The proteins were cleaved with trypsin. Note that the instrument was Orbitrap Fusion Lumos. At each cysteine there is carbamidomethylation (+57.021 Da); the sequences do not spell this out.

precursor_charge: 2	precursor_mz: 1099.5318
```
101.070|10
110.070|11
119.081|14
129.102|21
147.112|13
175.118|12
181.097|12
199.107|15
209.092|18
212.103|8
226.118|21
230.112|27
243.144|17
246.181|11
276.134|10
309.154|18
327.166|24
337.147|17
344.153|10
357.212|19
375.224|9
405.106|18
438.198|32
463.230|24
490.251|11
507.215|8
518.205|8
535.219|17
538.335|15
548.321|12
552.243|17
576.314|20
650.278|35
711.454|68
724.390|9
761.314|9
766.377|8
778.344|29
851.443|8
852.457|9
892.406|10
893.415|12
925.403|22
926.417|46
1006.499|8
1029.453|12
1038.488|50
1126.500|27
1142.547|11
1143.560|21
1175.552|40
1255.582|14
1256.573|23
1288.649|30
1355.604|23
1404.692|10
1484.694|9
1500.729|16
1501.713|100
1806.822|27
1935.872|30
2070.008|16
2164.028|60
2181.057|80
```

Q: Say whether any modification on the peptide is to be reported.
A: No, there is none to report.

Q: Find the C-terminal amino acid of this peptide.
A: K, lysine.

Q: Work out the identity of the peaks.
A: 147.112 [y1]; 246.181 [y2]; 375.224 [y3]; 490.251 [y4]; 650.278 [y5]; 778.344 [y6]; 925.403 [y7]; 1038.488 [y8]; 1175.552 [y9]; 1288.649 [y10]; 1500.729 [y12]; 129.102 [y1-H2O]; 357.212 [y3-H2O]; 761.314 [y6-NH3]; 209.092 [b2-H2O]; 438.198 [b4-H2O]; 552.243 [b5-H2O]; 892.406 [b8-H2O]; 893.415 [b8-NH3]; 1006.499 [b9-NH3]; 1142.547 [b10-H2O]; 1143.560 [b10-NH3]; 766.377 [b13-NH3++]; 1806.822 [b15-NH3]; 1935.872 [b16-NH3]; 199.107 [a2]; 309.154 [internal-PTQ-H2O]; 327.166 [internal-PTQ]; 405.106 [internal-CDE]; 463.230 [internal-PDLH]; 576.314 [internal-PDLHL]; 101.070 [immonium Q]; 110.070 [immonium H]

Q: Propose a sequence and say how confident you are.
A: EPTQNKPDLHLFQCDEVK - 99%

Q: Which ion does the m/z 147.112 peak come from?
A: That peak, m/z 147.112, is y1: the last residue (K), charge 1+.